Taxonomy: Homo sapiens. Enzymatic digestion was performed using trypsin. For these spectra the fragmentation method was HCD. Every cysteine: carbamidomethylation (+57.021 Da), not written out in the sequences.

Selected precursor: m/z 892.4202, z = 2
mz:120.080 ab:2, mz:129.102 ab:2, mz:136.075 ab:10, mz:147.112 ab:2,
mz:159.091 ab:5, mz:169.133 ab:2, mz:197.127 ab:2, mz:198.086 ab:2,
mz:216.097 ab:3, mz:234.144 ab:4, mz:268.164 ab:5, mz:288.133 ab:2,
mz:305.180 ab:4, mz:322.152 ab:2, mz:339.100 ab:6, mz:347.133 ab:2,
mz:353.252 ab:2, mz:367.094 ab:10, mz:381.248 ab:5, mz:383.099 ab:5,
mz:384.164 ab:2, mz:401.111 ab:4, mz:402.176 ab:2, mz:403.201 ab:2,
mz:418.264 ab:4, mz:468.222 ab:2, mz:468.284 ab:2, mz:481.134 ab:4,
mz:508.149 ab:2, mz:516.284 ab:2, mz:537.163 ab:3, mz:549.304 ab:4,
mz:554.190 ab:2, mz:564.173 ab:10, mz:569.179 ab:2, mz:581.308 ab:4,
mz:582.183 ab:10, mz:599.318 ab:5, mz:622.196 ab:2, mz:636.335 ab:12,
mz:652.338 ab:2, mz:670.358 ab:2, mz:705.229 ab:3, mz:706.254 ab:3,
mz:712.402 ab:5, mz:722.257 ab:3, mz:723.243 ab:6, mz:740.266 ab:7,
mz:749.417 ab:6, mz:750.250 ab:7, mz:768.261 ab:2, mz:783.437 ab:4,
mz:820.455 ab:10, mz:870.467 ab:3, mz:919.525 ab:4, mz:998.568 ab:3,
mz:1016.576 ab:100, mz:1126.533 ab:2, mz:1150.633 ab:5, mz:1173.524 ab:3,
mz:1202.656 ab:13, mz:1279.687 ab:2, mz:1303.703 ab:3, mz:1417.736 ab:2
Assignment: (carb)-YCNTWPVAISMLASK
Conf.: 90%
Precursor mass error: -9.8 ppm
Intensity explained: 62%
Cleavages seen: 13 of 14
Observed mass: 1782.826 Da
Order not shown by the fragments: Y1-C2
Fragment matches:
- y1-H2O, 129.102
- immonium Y, 136.075
- y1, 147.112
- immonium W, 159.091
- int PV-CO, 169.133
- int PV, 197.127
- int NT-H2O, 198.086
- int NT, 216.097
- y2, 234.144
- int PVA, 268.164
- int TW, 288.133
- y3, 305.180
- int PVAI, 381.248
- int NTW-H2O, 384.164
- int NTW, 402.176
- int AISM, 403.201
- y4, 418.264
- y5, 549.304
- int PVAISM, 599.318
- y6, 636.335
- y7, 749.417
- y8, 820.455
- y9, 919.525
- y10-H2O, 998.568
- y10, 1016.576
- y11, 1202.656
- y12, 1303.703
- y13, 1417.736